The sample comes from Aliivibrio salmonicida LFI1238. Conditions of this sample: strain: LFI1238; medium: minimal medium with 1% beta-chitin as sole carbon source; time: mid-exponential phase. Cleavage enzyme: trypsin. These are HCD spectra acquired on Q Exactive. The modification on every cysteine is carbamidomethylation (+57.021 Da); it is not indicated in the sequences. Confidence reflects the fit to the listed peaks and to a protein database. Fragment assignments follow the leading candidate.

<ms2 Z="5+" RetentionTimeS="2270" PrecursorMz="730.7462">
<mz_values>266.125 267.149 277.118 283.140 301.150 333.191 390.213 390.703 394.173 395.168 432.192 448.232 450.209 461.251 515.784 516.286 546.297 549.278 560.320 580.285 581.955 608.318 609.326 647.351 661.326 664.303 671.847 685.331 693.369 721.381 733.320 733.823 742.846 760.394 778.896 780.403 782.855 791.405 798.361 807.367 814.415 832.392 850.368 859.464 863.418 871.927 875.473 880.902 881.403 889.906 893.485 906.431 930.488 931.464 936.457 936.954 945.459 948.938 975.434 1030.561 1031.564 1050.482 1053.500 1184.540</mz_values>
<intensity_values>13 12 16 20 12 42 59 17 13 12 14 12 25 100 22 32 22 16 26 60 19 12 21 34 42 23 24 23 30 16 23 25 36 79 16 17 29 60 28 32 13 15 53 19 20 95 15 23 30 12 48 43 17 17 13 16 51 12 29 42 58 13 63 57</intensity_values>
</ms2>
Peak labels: {"266.125": "internal QH", "277.118": "internal FE", "301.150": "internal DGK", "333.191": "y2+", "390.213": "y3+", "390.703": "b7++", "395.168": "internal EQH", "432.192": "internal DGKM", "448.232": "b12+++", "450.209": "internal PSHQ", "461.251": "y4+", "549.278": "internal PSHQV", "560.320": "y5+", "580.285": "b5+", "647.351": "y6+", "664.303": "internal PSHQVD", "671.847": "b12++", "685.331": "y13++", "693.369": "b6+", "721.381": "b13++", "742.846": "y14++", "778.896": "b14++", "780.403": "b7+", "791.405": "y8+", "798.361": "y15-H2O++", "807.367": "y15++", "814.415": "b15++", "863.418": "b16-NH3++", "871.927": "b16++", "875.473": "b8-H2O+", "880.902": "y16++", "881.403": "y16++ iso1", "893.485": "b8+", "906.431": "y9+", "936.457": "b17-H2O++", "936.954": "b17-NH3++", "945.459": "b17++", "1053.500": "y10+", "1184.540": "y11+"}
Ranked matches:
1. GKEQHISIPSHQVDADFFEDGKMFDGSSVAGWK - near certain, 99%
Mods: none
Source protein: Glutamine synthetase (glnA, B6EGQ9)
Position in protein: 27-59
Taxon: Aliivibrio salmonicida
Measured neutral mass: 3648.695 Da
Order not fixed by the main ion series: G1-H5, P9-Q12, G21-K22, G26-S27, W32-K33